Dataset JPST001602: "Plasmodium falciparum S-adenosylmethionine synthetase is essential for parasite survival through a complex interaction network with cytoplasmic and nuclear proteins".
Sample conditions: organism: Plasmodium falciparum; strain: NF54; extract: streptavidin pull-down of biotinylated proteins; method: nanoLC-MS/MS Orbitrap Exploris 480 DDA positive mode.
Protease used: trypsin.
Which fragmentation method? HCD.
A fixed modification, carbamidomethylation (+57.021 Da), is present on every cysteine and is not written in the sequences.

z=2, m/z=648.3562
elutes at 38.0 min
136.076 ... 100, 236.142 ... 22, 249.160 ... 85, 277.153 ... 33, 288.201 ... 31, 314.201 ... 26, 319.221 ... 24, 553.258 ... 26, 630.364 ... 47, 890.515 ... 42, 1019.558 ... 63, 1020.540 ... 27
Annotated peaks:
mz,ion
136.076,immonium Y
249.160,a2
1019.558,y8
630.364,y5
890.515,y7
277.153,b2
288.201,y2
553.258,b4
Plausible peptides:
- LYEFILNDIR - secure, 99%
Modifications: none
Error: +4.4 ppm
Backbone bonds with an ion: 5 of 9
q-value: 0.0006
Order not shown by the fragments: L1-Y2, L6-D8, I9-R10